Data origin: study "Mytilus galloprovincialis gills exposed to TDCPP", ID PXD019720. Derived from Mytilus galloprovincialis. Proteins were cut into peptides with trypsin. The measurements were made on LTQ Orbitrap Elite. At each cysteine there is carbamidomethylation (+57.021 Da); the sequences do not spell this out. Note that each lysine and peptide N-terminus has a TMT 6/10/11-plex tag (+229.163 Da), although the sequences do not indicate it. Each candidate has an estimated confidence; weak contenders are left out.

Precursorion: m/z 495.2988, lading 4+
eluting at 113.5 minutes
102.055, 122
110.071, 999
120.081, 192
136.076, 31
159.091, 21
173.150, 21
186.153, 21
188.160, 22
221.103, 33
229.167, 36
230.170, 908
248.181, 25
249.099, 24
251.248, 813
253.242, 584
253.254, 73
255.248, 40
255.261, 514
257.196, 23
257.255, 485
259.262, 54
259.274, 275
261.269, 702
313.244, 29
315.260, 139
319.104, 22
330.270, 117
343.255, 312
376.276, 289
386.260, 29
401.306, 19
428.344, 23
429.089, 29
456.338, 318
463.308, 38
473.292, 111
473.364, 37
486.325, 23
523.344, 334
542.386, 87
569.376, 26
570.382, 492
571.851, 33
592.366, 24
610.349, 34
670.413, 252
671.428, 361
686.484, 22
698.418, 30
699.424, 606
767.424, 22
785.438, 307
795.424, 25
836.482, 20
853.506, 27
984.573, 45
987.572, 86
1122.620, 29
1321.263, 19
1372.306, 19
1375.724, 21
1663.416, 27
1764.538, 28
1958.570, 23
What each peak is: y1 +K = 376.28 | y2 +F = 523.34 | y3 +F = 670.41 | y4 +D = 785.44 | y5²⁺ +K = 571.85 | b1 +L = 343.26 | b2 +L = 456.34 | b3 +N = 570.38 | b4 +E = 699.42 | b5 +H = 836.48 | y4-H2O = 767.42 | a1 = 315.26 | a2 = 428.34 | a3 = 542.39 | a4 = 671.43 | internal KD = 473.29 | internal HKD = 610.35 | immonium E = 102.06 | immonium H = 110.07 | immonium F = 120.08 | cleaved tag = 230.17
Rank 1: LLNEHKDFFK
Assignment confidence: firm, 99%
Modified residues: only the fixed ones
Chemical formula: C85[13C]12H151N18[15N]3O22
Calculated mass: 1977.1656 Da
Bond coverage: 9 of 9
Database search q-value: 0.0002
Measured neutral mass: 1977.166 Da
Stretches of unproven order: none